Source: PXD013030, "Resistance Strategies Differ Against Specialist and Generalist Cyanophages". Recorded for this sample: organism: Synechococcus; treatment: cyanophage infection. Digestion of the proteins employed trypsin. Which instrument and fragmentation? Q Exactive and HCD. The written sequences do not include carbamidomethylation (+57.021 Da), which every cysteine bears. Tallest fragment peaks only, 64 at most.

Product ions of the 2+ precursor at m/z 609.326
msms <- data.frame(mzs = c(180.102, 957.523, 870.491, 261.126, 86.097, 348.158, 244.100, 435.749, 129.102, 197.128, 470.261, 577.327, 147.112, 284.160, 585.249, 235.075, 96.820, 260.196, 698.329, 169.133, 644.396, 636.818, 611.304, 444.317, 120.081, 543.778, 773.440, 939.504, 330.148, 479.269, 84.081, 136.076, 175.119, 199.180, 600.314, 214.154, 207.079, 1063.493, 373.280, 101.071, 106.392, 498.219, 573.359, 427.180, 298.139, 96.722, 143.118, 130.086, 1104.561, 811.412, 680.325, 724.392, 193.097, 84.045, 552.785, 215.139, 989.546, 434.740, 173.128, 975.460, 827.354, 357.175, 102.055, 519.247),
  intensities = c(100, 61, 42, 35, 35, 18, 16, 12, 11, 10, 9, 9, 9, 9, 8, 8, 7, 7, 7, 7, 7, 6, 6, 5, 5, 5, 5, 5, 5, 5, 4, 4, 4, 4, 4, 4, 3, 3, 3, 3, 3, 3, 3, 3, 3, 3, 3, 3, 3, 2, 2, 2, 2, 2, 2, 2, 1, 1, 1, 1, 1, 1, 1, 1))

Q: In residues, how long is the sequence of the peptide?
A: Peptide length = 11 residues.

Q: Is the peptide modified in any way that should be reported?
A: Yes. Reportable: oxidation on M2.

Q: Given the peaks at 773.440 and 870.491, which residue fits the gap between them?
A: With a residue mass of 97.053, proline (P) matches the gap of 97.051.

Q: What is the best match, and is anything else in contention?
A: LM(ox)SPEAEAILK (0.99)

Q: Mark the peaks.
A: 957.523 (y9), 870.491 (y8), 261.126 (b2), 86.097 (immonium L/I), 348.158 (b3), 435.749 (y8(2+)), 129.102 (y1-H2O), 197.128 (b2-CH4SO), 470.261 (y9-H2O(2+)), 577.327 (precursor-CH4SO(2+)), 147.112 (y1), 284.160 (b3-CH4SO), 235.075 (int(M(ox)S)), 260.196 (y2), 644.396 (y6), 611.304 (int(PEAEAI)), 444.317 (y4), 543.778 (y10-H2O(2+)), 773.440 (y7), 939.504 (y9-H2O), 330.148 (b3-H2O), 479.269 (y9(2+)), 84.081 (immonium K-NH3), 600.314 (precursor-H2O(2+)), 207.079 (int(M(ox)S-CO)), 373.280 (y3), 498.219 (int(PEAEA)), 573.359 (y5), 427.180 (int(PEAE)), 298.139 (int(PEA)), 130.086 (y1-NH3), 1104.561 (y10), 84.045 (immonium E-H2O), 552.785 (y10(2+)), 827.354 (b8-H2O), 102.055 (immonium E)

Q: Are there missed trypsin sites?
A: No.

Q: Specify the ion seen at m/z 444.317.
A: What appears at m/z 444.317 is y4, namely the last 4 residues (AILK), charge 1+.

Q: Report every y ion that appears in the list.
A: y1, y2, y3, y4, y5, y6, y7, y8, y9 and y10.

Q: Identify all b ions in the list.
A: b2 and b3.